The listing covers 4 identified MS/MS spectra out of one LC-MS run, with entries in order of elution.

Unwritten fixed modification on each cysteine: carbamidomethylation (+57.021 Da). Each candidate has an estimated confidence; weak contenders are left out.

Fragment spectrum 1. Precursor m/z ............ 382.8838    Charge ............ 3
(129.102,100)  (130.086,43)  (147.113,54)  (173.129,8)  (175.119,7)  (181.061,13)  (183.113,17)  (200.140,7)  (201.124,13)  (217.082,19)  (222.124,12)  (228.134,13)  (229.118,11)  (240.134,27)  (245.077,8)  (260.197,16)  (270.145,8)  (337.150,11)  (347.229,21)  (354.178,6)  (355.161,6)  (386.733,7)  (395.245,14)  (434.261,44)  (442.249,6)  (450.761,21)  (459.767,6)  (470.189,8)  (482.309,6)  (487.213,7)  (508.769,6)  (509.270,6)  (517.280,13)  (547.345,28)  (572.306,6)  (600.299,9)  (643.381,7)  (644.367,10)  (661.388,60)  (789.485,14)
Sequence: IDEKNLSSIK, 0.99
Interpreted peaks:
129.102 → y1-H2O
130.086 → y1-NH3
147.113 → y1
200.140 → NL-CO internal
201.124 → a2
217.082 → DE-CO internal
228.134 → NL internal
229.118 → b2
245.077 → DE internal
260.197 → y2
347.229 → y3
386.733 → y7-NH3²⁺
395.245 → y7²⁺
434.261 → y4
450.761 → y8-H2O²⁺
459.767 → y8²⁺
487.213 → DEKN internal
508.769 → y9-NH3²⁺
509.270 → y9-NH3²⁺ 13C
517.280 → y9²⁺
547.345 → y5
572.306 → a5
600.299 → b5
643.381 → y6-H2O
644.367 → y6-NH3
661.388 → y6
789.485 → y7

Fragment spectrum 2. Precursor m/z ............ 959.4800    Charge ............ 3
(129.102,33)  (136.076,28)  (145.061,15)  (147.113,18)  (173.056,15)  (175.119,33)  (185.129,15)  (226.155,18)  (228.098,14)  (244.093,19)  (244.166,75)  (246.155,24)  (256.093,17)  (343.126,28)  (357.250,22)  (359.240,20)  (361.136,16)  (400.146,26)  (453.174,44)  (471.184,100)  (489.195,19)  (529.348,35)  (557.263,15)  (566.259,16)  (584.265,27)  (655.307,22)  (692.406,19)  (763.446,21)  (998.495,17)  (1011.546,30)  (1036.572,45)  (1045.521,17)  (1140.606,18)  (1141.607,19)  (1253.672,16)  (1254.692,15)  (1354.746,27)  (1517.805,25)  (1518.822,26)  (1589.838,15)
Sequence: SGTDGAIALTGVDEAYTLEEFQHLLPK at M+1, 0.90
Interpreted peaks:
129.102 → y1-H2O
136.076 → immonium Y
145.061 → b2
147.113 → y1
173.056 → DG internal
185.129 → AI internal
226.155 → y2-H2O
228.098 → b3-H2O
244.093 → DGA internal
244.166 → y2
343.126 → b4-H2O
357.250 → y3
361.136 → b4
400.146 → b5-H2O
471.184 → b6-H2O
489.195 → b6
584.265 → b7-H2O
655.307 → b8-H2O
1045.521 → y18²⁺
1140.606 → y9
1141.607 → y9 13C
1354.746 → y11
1517.805 → y12

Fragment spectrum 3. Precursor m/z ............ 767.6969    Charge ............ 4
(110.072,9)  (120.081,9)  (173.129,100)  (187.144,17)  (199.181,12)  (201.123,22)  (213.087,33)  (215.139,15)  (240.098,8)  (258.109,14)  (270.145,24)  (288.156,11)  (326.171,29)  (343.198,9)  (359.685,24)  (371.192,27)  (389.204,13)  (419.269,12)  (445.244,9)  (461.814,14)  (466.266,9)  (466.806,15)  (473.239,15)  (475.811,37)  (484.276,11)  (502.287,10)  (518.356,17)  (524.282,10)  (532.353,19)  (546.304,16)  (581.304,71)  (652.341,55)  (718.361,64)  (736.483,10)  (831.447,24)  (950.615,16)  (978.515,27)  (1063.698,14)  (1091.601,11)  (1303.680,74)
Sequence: SLPALRGKLTIITSSLIPDIFIHGFTTR, 0.90
Interpreted peaks:
110.072 → immonium H
120.081 → immonium F
173.129 → a2
187.144 → LT-CO internal
201.123 → b2
213.087 → PD internal
215.139 → LT internal
270.145 → SSL-H2O internal
288.156 → SSL internal
326.171 → IPD internal
359.685 → y6²⁺
389.204 → ITSS internal
473.239 → PDIF internal
524.282 → y4
546.304 → y9²⁺
581.304 → y5
652.341 → y11²⁺
718.361 → y6
831.447 → y7
978.515 → y8
1091.601 → y9
1303.680 → y11

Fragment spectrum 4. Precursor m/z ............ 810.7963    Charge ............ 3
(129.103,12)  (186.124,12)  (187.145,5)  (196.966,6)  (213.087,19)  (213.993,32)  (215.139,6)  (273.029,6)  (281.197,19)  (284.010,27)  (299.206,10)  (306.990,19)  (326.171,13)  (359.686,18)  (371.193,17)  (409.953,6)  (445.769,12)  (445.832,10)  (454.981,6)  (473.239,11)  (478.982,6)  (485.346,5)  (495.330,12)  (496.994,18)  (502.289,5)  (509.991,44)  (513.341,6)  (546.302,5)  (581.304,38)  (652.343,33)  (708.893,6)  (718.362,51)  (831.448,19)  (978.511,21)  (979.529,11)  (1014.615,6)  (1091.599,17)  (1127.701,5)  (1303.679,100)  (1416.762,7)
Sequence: GKLTIITSSLIPDIFIHGFTTR, 0.90
Interpreted peaks:
186.124 → b2
187.145 → LT-CO internal
213.087 → PD internal
215.139 → LT internal
281.197 → b3-H2O
299.206 → b3
326.171 → IPD internal
359.686 → y6²⁺
473.239 → PDIF internal
485.346 → a5
495.330 → b5-H2O
513.341 → b5
546.302 → y9²⁺
581.304 → y5
652.343 → y11²⁺
708.893 → y12²⁺
718.362 → y6
831.448 → y7
978.511 → y8
1014.615 → b10
1091.599 → y9
1127.701 → b11
1303.679 → y11
1416.762 → y12

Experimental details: Taxon: Homo sapiens. The digestion used trypsin. Peptides were fragmented with HCD.